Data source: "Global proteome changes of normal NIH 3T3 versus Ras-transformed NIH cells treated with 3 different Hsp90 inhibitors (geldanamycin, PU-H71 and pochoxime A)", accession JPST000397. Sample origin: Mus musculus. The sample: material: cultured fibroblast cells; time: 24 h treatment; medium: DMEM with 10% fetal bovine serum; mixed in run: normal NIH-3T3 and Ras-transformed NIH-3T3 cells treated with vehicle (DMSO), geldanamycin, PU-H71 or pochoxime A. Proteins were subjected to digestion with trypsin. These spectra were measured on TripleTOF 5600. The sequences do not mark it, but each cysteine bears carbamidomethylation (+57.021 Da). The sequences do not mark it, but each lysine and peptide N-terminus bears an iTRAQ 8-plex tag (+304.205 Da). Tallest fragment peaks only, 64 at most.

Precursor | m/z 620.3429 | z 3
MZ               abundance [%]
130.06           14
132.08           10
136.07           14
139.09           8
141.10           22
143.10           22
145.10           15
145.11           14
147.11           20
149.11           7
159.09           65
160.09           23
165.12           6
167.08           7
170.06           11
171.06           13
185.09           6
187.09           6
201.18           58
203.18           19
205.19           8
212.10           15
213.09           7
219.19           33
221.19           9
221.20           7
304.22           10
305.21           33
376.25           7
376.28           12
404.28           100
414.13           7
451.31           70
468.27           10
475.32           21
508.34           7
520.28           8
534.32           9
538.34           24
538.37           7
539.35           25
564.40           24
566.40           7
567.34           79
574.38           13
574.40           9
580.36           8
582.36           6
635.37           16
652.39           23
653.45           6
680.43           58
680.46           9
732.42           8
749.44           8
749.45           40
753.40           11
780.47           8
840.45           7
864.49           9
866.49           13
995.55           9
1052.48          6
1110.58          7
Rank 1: VYLWEDPNSK
ID confidence: 0.99
Other contenders: nothing close
Chemical formula: C72[13C]14H131N19[15N]2O24; Monoisotopic mass: 1858.0086 Da; Mass error: -0.9 ppm; Intensity explained: 52%; Bond coverage: 8 of 9; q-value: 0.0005; Protein: Fatty acid synthase (Fasn, P19096); Position in protein: 958-967; Protein's organism: Mus musculus; Neutral mass: 1858.007 Da
Peak identities: [(404.28, "b1"), (567.34, "b2"), (451.31, "y1"), (159.09, "imm(W)"), (680.43, "b3"), (749.45, "y4"), (305.21, "tag ion"), (539.35, "a2"), (538.34, "y2"), (652.39, "y3"), (635.37, "y3-NH3"), (212.10, "internal PN"), (136.07, "imm(Y)"), (376.28, "a1"), (995.55, "b5"), (732.42, "y4-NH3"), (1110.58, "b6"), (213.09, "internal DP")]